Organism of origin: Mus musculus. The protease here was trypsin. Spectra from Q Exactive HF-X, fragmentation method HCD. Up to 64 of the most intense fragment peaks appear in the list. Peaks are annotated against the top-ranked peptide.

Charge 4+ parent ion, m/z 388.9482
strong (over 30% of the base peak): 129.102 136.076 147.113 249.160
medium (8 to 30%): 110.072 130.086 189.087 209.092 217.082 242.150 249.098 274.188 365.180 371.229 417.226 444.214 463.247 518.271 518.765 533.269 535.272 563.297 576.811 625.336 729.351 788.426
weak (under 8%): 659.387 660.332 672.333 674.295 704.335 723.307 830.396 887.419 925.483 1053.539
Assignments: 110.072: H immonium; 129.102: y1-H2O; 130.086: y1-NH3; 147.113: y1; 417.226: y10 3+; 463.247: y7 2+; 518.271: y8-H2O 2+; 518.765: y8-NH3 2+; 576.811: y9 2+; 625.336: y10 2+; 659.387: y5; 788.426: y6; 925.483: y7; 1053.539: y8
What it could be:
1. SSEPVQHEENIRK (99%)
PTMs: none
Formula: C64H105N21O24
Error: -0.3 ppm
Species: Mus musculus
Looks chimeric with: YIGTGHADTTK, charge 3, m/z 388.53; its peaks: 535.272: y5; 672.333: y6; 729.351: y7; 830.396: y8; 887.419: y9